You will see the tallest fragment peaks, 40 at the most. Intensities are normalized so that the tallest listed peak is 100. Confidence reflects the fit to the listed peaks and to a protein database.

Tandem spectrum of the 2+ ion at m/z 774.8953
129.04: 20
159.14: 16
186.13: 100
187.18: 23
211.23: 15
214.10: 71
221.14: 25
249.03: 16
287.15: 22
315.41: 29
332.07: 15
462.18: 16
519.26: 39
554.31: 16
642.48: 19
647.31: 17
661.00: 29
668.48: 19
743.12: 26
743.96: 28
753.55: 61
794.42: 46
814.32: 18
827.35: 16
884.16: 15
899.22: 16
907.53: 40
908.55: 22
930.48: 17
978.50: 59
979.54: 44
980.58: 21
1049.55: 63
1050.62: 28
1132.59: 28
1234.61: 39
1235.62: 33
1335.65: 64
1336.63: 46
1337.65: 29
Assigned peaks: y1-H2O = 129.04 | a2 = 186.13 | b2 = 214.10 | a3 = 287.15 | y4 = 462.18 | y5 = 519.26 | b6-NH3 = 554.31 | y6 = 647.31 | y13^2 = 668.48 | y7 = 794.42 | y8 = 907.53 | y8+i = 908.55 | y9 = 978.50 | y9+i = 979.54 | y10 = 1049.55 | y10+i = 1050.62 | y12 = 1234.61 | y12+i = 1235.62 | y13 = 1335.65 | y13+i = 1336.63
Ranking:
1) NVTGQAALFQGPSMK: 99%
PTMs: none; Molecular formula: C67H109N19O21S; Theoretical neutral mass: 1547.7766 Da; Mass error: -0.4 ppm; Share of listed intensity explained: 64%; Bond coverage: 9 of 14; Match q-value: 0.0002; Taxon: Mus musculus

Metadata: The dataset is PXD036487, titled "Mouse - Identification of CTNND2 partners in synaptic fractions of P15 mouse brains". The sample originates from Mus musculus. Brain subcellular fractionation gave CHAPS-solubilised synaptic membranes; co-IP used anti-CTNND2 or IgG cross-linked to protein G magnetic beads; on-bead trypsin/LysC digestion; C18 StageTip desalting; LC-MS/MS on an Orbitrap Fusion. Sample conditions: strain: Swiss; material: brain synaptic membrane fraction; time: postnatal day 15. Protease for the digest: trypsin. Spectra from Orbitrap Fusion, fragmentation method HCD. MS2 resolution: low (0.5 m/z tolerance).